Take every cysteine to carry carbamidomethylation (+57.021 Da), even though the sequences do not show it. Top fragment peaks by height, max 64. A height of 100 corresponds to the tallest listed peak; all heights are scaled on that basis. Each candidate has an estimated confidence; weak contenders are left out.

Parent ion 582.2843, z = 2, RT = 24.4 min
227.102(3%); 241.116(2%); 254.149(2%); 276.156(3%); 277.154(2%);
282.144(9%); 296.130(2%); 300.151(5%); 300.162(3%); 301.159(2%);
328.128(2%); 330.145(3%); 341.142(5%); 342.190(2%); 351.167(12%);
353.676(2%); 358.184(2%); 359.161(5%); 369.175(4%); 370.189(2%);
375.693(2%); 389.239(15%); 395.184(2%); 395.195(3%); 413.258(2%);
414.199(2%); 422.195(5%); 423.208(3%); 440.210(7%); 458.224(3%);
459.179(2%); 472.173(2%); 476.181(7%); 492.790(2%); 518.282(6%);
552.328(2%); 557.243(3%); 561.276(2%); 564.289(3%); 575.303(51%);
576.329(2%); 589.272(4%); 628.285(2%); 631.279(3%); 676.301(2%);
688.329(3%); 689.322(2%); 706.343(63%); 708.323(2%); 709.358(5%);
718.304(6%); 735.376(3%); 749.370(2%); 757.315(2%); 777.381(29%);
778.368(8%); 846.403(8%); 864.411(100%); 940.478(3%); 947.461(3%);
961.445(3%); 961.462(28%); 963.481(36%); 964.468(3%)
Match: EAVSAMGEIEK (prob. 99%)
Modifications: none
Chemical formula: C48H82N12O19S
Precursor mass error: +0.0 ppm
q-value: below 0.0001
Protein: Methyl-accepting chemotaxis protein (CCNA_01727, A0A0H3C7A0)
Position in protein: 281-291
Protein's organism: Caulobacter vibrioides
Precursor neutral mass: 1162.554 Da
Order not fixed by the main ion series: E1-A2, E10-K11
Peak assignments:
227.102(3%) ?; 241.116(2%) ?; 254.149(2%) ?; 276.156(3%) y2; 277.154(2%) ?;
282.144(9%) b3-H2O; 296.130(2%) ?; 300.151(5%) ?; 300.162(3%) ?; 301.159(2%) ?;
328.128(2%) ?; 330.145(3%) ?; 341.142(5%) ?; 342.190(2%) ?; 351.167(12%) ?;
353.676(2%) y6++; 358.184(2%) ?; 359.161(5%) ?; 369.175(4%) b4-H2O; 370.189(2%) ?;
375.693(2%) ?; 389.239(15%) y3; 395.184(2%) ?; 395.195(3%) ?; 413.258(2%) ?;
414.199(2%) ?; 422.195(5%) ?; 423.208(3%) ?; 440.210(7%) b5-H2O; 458.224(3%) b5;
459.179(2%) ?; 472.173(2%) ?; 476.181(7%) ?; 492.790(2%) ?; 518.282(6%) y4;
552.328(2%) ?; 557.243(3%) ?; 561.276(2%) ?; 564.289(3%) ?; 575.303(51%) y5;
576.329(2%) ?; 589.272(4%) ?; 628.285(2%) ?; 631.279(3%) ?; 676.301(2%) ?;
688.329(3%) y6-H2O; 689.322(2%) y6-NH3; 706.343(63%) y6; 708.323(2%) ?; 709.358(5%) ?;
718.304(6%) ?; 735.376(3%) ?; 749.370(2%) ?; 757.315(2%) b8-H2O; 777.381(29%) y7;
778.368(8%) ?; 846.403(8%) y8-H2O; 864.411(100%) y8; 940.478(3%) ?; 947.461(3%) ?;
961.445(3%) ?; 961.462(28%) ?; 963.481(36%) y9; 964.468(3%) ?

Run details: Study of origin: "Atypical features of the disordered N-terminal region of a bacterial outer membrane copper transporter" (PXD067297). The sample comes from Caulobacter vibrioides NA1000. Sample conditions: strain: NA1000; medium: PYE. Digestion protease: trypsin. Instrument used: timsTOF Pro.